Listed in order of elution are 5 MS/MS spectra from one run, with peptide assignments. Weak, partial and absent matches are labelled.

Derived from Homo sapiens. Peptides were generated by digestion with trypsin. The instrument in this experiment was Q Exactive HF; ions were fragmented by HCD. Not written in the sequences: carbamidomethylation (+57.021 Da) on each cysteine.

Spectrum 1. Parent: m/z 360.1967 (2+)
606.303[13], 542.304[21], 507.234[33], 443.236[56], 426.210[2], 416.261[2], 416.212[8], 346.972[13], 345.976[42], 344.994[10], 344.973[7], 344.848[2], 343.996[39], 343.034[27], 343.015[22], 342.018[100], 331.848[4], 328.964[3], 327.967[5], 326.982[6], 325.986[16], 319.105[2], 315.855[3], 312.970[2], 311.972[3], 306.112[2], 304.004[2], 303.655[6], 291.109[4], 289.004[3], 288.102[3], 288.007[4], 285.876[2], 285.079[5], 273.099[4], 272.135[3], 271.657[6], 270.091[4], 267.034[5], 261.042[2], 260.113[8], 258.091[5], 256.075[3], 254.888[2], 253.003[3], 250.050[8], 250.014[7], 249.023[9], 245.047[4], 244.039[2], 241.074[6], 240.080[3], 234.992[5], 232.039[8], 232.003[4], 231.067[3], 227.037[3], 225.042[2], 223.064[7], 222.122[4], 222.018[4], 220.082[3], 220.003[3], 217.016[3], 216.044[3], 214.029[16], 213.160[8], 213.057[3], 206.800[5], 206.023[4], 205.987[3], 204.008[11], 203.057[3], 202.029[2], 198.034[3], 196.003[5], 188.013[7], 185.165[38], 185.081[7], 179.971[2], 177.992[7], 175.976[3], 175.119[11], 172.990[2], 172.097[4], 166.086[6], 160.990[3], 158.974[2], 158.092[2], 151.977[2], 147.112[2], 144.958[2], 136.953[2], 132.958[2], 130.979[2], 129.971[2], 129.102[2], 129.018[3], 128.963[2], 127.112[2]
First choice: no reliable match

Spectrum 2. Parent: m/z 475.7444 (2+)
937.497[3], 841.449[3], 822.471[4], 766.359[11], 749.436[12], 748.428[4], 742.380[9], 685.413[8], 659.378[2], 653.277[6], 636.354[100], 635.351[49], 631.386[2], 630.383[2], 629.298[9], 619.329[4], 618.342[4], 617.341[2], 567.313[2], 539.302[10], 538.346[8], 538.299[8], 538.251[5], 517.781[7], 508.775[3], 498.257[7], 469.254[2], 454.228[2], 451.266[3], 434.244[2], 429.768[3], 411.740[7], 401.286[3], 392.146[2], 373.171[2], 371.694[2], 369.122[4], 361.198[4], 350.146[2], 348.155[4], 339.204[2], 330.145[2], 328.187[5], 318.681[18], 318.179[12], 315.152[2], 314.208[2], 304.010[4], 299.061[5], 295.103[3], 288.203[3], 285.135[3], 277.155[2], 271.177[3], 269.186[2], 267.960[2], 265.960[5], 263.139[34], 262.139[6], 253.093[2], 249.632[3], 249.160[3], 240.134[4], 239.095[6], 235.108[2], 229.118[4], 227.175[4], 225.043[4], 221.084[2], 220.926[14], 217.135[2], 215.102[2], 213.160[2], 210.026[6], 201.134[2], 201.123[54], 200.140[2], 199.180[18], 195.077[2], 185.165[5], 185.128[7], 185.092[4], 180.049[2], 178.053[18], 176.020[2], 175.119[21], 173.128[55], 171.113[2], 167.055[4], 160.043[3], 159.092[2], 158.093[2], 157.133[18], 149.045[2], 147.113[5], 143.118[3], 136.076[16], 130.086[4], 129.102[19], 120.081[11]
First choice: ALLDFEDK
Confidence: 90%
Explained peaks:
- immonium F, 120.081
- y1-H2O, 129.102
- y1-NH3, 130.086
- y1, 147.113
- a2, 157.133
- b2, 185.128
- y2, 262.139
- y3-H2O, 373.171
- y4, 538.251
- y5, 653.277
- y6, 766.359
Apparently also in the isolation window: EKVDLVLMHWR, charge 3, m/z 475.93; its peaks: y1 175.119, y2 361.198, y3 498.257, y4 629.298, y5 742.380, y6 841.449

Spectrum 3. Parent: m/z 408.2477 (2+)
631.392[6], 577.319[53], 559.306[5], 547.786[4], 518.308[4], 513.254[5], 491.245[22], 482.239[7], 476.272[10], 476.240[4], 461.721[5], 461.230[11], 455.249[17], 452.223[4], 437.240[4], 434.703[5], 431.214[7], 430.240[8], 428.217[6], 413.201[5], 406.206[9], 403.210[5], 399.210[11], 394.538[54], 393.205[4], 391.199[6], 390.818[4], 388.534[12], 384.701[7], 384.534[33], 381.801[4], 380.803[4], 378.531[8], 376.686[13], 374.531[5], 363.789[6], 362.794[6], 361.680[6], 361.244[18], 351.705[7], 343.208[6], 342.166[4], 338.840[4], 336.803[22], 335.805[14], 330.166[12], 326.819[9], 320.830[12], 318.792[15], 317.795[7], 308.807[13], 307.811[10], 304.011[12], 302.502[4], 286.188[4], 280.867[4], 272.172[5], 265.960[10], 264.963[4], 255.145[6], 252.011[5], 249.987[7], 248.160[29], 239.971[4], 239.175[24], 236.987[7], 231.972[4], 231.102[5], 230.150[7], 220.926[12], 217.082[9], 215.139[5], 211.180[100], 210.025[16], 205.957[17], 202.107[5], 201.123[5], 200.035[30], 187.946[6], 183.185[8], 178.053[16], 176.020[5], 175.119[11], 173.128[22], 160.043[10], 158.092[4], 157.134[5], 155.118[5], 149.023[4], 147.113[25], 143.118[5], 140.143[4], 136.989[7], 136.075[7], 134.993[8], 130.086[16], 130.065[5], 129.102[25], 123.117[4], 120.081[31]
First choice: unassigned

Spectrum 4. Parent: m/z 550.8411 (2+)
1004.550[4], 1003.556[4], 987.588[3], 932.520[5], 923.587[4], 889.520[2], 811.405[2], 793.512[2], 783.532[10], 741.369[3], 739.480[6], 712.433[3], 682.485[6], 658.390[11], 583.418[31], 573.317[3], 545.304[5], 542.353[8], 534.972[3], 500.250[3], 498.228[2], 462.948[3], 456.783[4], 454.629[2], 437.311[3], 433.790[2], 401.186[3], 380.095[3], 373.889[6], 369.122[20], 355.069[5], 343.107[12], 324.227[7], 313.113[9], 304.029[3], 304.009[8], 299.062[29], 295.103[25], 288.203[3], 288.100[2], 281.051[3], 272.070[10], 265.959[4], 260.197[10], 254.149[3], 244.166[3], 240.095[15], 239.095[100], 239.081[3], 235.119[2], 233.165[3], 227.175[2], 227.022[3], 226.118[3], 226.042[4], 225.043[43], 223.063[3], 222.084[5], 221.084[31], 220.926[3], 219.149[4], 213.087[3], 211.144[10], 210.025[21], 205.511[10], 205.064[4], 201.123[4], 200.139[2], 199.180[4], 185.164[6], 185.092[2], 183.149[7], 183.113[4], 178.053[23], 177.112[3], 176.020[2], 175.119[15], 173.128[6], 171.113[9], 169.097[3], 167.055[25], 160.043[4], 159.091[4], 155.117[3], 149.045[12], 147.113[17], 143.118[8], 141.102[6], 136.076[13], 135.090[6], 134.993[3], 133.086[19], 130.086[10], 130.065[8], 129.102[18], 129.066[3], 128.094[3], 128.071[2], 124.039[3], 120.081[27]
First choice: LGM[Oxidation]TVPLILK
Confidence: 90%
Explained peaks:
- y1-H2O, 129.102
- y1-NH3, 130.086
- a2, 143.118
- y1, 147.113
- b2, 171.113
- b3-CH4SO, 254.149
- y2, 260.197
- b4-H2O, 401.186
- y8-H2O²⁺, 456.783
- b5-H2O, 500.250
- y5, 583.418
- y6, 682.485
- y7, 783.532
- y9-CH4SO, 923.587
- y9, 987.588

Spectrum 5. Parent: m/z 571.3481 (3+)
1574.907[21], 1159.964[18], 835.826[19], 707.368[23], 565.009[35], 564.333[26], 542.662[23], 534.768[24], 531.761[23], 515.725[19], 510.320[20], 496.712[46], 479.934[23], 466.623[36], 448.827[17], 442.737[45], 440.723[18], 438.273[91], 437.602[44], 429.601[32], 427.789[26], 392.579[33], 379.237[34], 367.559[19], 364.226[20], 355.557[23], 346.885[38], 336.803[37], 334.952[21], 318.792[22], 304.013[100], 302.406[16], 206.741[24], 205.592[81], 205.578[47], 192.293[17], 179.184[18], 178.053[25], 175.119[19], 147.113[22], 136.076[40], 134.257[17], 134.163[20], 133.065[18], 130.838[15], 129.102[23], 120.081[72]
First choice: not identified